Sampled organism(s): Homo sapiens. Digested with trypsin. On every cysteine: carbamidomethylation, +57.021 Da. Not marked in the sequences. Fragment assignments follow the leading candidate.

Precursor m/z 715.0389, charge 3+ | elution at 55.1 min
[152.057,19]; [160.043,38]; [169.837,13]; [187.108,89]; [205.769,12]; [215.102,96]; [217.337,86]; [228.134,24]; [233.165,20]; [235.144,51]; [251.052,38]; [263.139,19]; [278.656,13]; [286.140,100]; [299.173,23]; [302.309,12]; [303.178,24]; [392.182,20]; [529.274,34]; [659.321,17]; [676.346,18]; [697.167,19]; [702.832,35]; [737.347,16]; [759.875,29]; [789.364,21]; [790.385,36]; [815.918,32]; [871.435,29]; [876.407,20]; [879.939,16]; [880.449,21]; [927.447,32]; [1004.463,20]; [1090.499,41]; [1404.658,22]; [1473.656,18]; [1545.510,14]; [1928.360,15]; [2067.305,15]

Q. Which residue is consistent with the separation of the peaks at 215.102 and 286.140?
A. The interval measures 71.038 and matches alanine (A), residue mass 71.037.

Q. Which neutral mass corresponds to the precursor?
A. Multiplying (m/z − 1.00728) by 3 gives a neutral mass of 2142.095 Da.

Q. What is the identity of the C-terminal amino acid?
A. R (arginine).

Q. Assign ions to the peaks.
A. a2+ 187.108, b2+ 215.102, internal VQ 228.134, b3+ 286.140, internal AVQ 299.173, y2+ 303.178, y4+ 529.274, y10++ 659.321, y5+ 676.346, y11++ 702.832, y6+ 790.385, y13++ 815.918, y14-NH3++ 871.435, y14++ 879.939, y7+ 927.447, y8+ 1090.499, y11+ 1404.658

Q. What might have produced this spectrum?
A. DVAVQIISNIYHNFPEQR [0.99]